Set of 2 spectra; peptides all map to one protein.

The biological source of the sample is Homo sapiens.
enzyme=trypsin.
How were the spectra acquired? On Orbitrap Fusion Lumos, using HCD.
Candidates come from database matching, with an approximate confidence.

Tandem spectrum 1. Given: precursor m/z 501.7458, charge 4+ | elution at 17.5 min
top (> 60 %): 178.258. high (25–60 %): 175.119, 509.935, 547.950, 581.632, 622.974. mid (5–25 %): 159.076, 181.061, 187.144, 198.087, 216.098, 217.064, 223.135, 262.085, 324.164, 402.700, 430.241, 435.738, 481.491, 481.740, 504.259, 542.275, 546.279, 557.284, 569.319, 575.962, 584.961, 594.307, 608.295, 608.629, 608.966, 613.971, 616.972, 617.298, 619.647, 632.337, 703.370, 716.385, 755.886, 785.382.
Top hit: M[Oxidation]NTNPSRGPYHFRAPSR 0.99
Peaks accounted for: 509.935 (y(13)^3), 175.119 (y(1)), 581.632 (y(15)^3), 547.950 (y(14)^3), 619.647 (y(16)^3), 594.307 (y(10)^2), 755.886 (y(13)-NH3^2), 716.385 (y(6)-NH3), 216.098 (internal NT), 198.087 (b(2)-CH4SO), 262.085 (b(2)), 435.738 (y(7)^2), 430.241 (y(4)), 557.284 (y(9)-NH3^2), 569.319 (y(5)-NH3)

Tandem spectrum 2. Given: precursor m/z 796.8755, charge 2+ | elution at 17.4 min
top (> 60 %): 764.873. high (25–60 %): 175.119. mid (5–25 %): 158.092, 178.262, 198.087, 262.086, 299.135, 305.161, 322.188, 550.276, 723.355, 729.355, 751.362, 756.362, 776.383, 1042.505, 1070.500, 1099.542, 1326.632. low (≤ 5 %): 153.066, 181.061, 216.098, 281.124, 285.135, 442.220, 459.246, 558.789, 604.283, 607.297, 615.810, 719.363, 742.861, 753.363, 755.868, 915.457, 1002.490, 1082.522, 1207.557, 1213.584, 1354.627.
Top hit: M[Oxidation]NTNPSRGPYHFR 0.99
Peaks accounted for: 764.873 (prec-CH4SO^2), 175.119 (y(1)), 1099.542 (y(9)-NH3), 776.383 (y(6)), 198.087 (b(2)-CH4SO), 322.188 (y(2)), 723.355 (y(12)^2), 550.276 (y(9)-NH3^2), 1070.500 (b(10)-CH4SO), 262.086 (b(2)), 299.135 (b(3)-CH4SO), 158.092 (y(1)-NH3), 305.161 (y(2)-NH3), 719.363 (y(5)), 459.246 (y(3)), 442.220 (y(3)-NH3), 558.789 (y(9)^2), 1207.557 (b(11)-CH4SO), 615.810 (y(10)^2), 1002.490 (y(8)-NH3), 1213.584 (y(10)-NH3), 607.297 (y(10)-NH3^2), 915.457 (y(7)-NH3), 1354.627 (b(12)-CH4SO), 753.363 (b(7)-CH4SO)

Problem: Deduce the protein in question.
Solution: Large ribosomal subunit protein uL13 (RPL13A, P40429).

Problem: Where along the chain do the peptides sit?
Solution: MNTNPSRGPYHFR (62-74), MNTNPSRGPYHFRAPSR (62-78).

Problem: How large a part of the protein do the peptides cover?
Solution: Covered residues: 17/203 (8%).